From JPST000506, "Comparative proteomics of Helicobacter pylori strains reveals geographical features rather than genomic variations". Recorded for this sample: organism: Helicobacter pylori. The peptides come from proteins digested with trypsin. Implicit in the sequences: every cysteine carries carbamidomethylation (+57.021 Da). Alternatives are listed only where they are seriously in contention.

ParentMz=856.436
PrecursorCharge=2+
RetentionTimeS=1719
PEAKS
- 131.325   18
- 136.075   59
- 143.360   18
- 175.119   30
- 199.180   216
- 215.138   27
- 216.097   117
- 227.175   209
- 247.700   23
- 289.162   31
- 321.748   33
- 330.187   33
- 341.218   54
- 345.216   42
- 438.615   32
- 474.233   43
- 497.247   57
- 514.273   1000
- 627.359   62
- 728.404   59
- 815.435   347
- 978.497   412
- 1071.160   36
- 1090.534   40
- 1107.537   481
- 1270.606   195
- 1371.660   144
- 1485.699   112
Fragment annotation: 514.27: y4; 1107.54: y9; 978.50: y8; 815.44: y7; 199.18: a2; 227.18: b2; 1270.61: y10; 1371.66: y11; 216.10: int NT; 1485.70: y12; 627.36: y5; 136.08: imm. Y; 728.40: y6; 497.25: y4-NH3; 341.22: b3; 289.16: y2; 175.12: y1; 215.14: int TI
Candidates, best first:
1) ILNTYEYSTIPQNR | 0.99
Chemical formula: C76H118N20O25; Calculated monoisotopic mass: 1710.8577 Da; Residues the ladder does not order: P11-Q12